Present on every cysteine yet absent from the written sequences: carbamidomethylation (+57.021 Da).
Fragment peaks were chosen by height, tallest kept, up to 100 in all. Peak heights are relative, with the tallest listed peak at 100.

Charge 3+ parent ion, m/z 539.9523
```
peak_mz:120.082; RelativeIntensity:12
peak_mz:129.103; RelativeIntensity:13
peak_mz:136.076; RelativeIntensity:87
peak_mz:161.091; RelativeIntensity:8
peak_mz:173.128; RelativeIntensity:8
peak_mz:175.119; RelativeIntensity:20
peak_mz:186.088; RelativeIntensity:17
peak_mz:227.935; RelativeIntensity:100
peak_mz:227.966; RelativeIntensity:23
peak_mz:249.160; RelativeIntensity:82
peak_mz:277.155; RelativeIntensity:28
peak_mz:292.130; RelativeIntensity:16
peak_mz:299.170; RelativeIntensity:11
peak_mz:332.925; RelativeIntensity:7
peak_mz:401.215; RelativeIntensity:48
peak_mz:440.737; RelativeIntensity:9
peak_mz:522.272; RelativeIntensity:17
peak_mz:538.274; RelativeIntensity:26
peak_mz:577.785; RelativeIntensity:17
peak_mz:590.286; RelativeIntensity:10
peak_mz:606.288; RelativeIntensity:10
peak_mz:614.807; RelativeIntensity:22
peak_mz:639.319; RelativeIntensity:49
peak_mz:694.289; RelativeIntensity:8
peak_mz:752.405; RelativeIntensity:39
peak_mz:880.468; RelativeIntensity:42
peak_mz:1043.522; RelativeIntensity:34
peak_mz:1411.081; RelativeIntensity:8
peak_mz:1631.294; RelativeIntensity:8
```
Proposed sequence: LYLGQYQITHPER [confident]
Modified residues: none
Formula: C74H112N20O21
Calculated mass: 1616.8311 Da
Precursor error: +2.5 ppm
Intensity explained: 74%
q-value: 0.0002
Observed mass: 1616.835 Da
Peak annotations: 175.119 y1 +R, 401.215 y3 +PE, 538.274 y4 +H, 639.319 y5 +T, 752.405 y6 +I, 880.468 y7 +Q, 440.737 y7++, 1043.522 y8 +Y, 522.272 y8++, 614.807 y10++ +GQ, 277.155 b2 +LY, 577.785 y9-NH3++, 606.288 y10-NH3++, 249.160 a2, 186.088 int(GQ), 292.130 int(QY), 299.170 int(LGQ), 136.076 immonium Y

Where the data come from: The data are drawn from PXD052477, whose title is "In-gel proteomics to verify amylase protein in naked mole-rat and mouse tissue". Organisms in this study: Mus musculus and Heterocephalus glaber. Recorded for this sample: extract: in-gel tryptic digest. The protease here was trypsin. MS2 spectra: HCD, acquired on Orbitrap Exploris 480.